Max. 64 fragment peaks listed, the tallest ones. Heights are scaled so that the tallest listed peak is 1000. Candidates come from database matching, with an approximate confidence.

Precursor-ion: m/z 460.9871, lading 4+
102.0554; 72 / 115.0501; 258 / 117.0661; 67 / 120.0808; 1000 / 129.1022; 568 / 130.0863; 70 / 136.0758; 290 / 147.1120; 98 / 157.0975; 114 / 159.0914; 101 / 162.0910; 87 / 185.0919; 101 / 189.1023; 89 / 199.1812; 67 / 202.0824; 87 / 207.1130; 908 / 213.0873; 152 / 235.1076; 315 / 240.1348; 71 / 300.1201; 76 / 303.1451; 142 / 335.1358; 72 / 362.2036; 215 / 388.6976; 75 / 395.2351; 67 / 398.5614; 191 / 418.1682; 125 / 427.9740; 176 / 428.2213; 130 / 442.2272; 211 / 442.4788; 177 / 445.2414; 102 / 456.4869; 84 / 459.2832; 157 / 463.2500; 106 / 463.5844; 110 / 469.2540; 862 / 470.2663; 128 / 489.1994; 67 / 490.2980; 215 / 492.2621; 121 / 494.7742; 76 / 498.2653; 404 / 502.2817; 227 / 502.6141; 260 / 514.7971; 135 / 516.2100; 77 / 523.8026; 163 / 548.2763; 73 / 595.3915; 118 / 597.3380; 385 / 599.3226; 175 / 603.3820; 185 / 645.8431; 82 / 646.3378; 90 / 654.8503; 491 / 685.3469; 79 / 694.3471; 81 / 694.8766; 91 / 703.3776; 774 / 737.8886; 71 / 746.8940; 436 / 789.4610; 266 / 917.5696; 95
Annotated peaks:
- y1 +K, 147.1120
- y3 +NT, 362.2036
- y4 +K, 490.2980
- y5 +L, 603.3820
- y6 +W, 789.4610
- y6++, 395.2351
- y7++ +K, 459.2832
- y8++ +E, 523.8026
- y9++ +F, 597.3380
- y9+++, 398.5614
- y10++ +D, 654.8503
- y11++ +P, 703.3776
- y11+++, 469.2540
- y12++ +S, 746.8940
- y12+++, 498.2653
- b2 +GG, 115.0501
- b3 +S, 202.0824
- y1-H2O, 129.1022
- y1-NH3, 130.0863
- y8-H2O++, 514.7971
- y10-H2O++, 645.8431
- y10-NH3++, 646.3378
- y12-H2O++, 737.8886
- b5-H2O, 418.1682
- p-H2O++++, 456.4869
- internal SP-CO, 157.0975
- internal SP, 185.0919
- internal SF-CO, 207.1130
- internal PD, 213.0873
- internal SF, 235.1076
- internal SPD, 300.1201
- internal PDFE, 489.1994
- E immonium, 102.0554
- F immonium, 120.0808
- W immonium, 159.0914
Proposed sequence: GGSFSPDFEKWLKNTK
Confidence: very strong, 99%
Also possible: -
Mods: none | Matched intensity: 72% | Bonds covered: 13 of 15 | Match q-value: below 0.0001 | Protein: Uncharacterized protein (Amuc_2112, B2UPP3) | Position in protein: 284-299 | Taxon: Akkermansia muciniphila | Measured neutral mass: 1839.919 Da

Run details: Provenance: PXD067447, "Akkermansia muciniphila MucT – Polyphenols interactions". Material from Akkermansia muciniphila ATCC BAA-835 was analysed. Experimental condition: strain: MucT (ATCC BAA-835); material: cells; medium: basal medium; treatment: vehicle control; time: 21 h. The digestion used trypsin. The instrument in this experiment was Orbitrap Exploris 480; ions were fragmented by HCD.